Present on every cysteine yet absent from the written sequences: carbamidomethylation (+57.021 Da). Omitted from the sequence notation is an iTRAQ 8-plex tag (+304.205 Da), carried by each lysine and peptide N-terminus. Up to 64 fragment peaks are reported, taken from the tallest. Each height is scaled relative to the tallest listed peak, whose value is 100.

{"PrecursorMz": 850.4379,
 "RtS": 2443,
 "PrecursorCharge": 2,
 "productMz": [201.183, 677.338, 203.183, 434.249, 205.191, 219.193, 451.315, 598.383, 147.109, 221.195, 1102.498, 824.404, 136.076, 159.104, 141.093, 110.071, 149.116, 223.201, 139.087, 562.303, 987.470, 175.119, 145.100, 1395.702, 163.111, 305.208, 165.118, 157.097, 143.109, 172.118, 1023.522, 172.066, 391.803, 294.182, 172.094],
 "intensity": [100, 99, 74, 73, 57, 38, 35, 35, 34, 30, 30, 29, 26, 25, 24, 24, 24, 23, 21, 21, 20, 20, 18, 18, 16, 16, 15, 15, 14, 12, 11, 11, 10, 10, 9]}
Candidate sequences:
#1 EQDFYDFK, 99%
PTMs: only the fixed ones | Error: -6.0 ppm | Cleavages seen: 7 of 7 | From protein: Glutathione peroxidase (GPX7, A0A452G0M7) | Organism: Capra hircus | Precursor neutral mass: 1698.861 Da | Order taken from the database: none
Peak labels: 451.315 y1, 598.383 y2, 434.249 b1, 562.303 b2, 677.338 b3, 824.404 b4, 987.470 b5, 1102.498 b6, 136.076 Imm-Y, 305.208 tag ion

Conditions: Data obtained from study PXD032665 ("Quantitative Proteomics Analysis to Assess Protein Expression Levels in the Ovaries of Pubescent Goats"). Organism(s): Capra hircus. Sample details: strain: Anhui white goat; material: ovary; itraq mix: prepubertal and pubertal ovaries. Protease for the digest: trypsin. Instrument used: Q Exactive HF.